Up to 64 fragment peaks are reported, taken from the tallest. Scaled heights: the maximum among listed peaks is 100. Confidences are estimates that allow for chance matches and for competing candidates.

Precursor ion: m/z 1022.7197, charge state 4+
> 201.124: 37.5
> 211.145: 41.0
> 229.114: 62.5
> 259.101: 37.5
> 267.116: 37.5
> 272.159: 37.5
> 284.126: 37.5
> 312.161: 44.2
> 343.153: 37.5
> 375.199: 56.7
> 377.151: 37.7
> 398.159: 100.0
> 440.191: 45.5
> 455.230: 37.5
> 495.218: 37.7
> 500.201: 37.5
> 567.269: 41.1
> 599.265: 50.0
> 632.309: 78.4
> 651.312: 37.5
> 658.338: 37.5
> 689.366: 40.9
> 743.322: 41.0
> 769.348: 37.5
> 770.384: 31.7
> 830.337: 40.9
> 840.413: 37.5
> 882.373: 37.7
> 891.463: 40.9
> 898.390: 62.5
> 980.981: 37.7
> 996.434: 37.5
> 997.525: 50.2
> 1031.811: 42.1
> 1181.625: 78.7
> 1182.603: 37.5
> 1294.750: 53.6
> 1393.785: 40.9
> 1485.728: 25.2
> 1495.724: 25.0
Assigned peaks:
y3 +EAR: 375.20
y6 +AAD: 632.31
y7 +H: 769.35
y8 +E: 898.39
y18²⁺: 980.98
b2 +EV: 229.11
b8: 996.43
a2: 201.12
internal EEHV: 495.22
Match: EVISC[Carbamidomethyl]MFEPEGNAC[Carbamidomethyl]SLTDSTAEEHVLALVEHAADEAR
ID confidence: 60%
Next best: something else (40%)

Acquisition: The biological source of the sample is Homo sapiens. Sample details: material: induced pluripotent stem cells; strain: 32R1-P32. For digestion, trypsin was used. Acquisition was done on TripleTOF 5600.